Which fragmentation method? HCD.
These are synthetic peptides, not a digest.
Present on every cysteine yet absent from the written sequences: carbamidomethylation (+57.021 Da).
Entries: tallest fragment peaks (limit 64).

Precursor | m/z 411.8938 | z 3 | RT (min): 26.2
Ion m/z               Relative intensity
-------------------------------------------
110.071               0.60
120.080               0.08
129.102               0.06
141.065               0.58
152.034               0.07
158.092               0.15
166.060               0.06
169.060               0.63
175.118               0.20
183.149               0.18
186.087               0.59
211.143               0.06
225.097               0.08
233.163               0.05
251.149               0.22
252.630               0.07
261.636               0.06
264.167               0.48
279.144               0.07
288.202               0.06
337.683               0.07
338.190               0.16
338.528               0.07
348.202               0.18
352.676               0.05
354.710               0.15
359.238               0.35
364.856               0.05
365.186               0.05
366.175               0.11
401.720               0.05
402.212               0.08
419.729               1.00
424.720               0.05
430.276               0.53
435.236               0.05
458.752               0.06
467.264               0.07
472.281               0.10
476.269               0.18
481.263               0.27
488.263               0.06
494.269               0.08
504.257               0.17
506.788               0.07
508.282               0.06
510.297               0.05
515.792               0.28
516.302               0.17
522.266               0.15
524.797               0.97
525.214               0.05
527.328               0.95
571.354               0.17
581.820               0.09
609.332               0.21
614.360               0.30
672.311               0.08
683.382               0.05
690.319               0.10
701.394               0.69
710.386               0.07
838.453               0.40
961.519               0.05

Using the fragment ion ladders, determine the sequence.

The neutral mass calculated from the precursor m/z 411.8938 and charge 3+ is 1232.660 Da.

From a start of water plus a proton (19.018), the y ions read from the C-terminal end:
y1 175.118: +156.100 = R
y2 288.202: +113.084 = L/I
y3 359.238: +71.036 = A
y4 430.276: +71.038 = A
y5 527.328: +97.052 = P
y6 614.360: +87.032 = S
y7 701.394: +87.034 = S
y8 838.453: +137.059 = H
From the last y ion to the intact peptide (MH+): 395.21 = unidentified residues

Together the steps give [gap 395.21]HSSPAALR, with each open stretch written as its mass. Read L as L or I.

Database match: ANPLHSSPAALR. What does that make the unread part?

ANPL weighs 395.217, for the gap of 395.21.
Calculated mass 1232.663 Da; observed 1232.660 Da.

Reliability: 0.99
Fragment ions: 419.729 [y8++]; 524.797 [y10++]; 527.328 [y5]; 701.394 [y7]; 169.060 [b2-NH3]; 110.071 [immonium H]; 186.087 [b2]; 430.276 [y4]; 264.167 [y5++]; 838.453 [y8]; 359.238 [y3]; 614.360 [y6]; 515.792 [y10-H2O++]; 251.149 [int LH]; 175.118 [y1]; 348.202 [int PLH]; 476.269 [y9++]; 183.149 [int PL-CO]; 158.092 [a2]; 522.266 [int PLHSS]; 690.319 [b7-NH3]; 581.820 [y11++]; 225.097 [int HS]; 467.264 [y9-H2O++]; 288.202 [y2]; 211.143 [int PL]; 435.236 [int PLHS]; 683.382 [y7-H2O]; 510.297 [y5-NH3]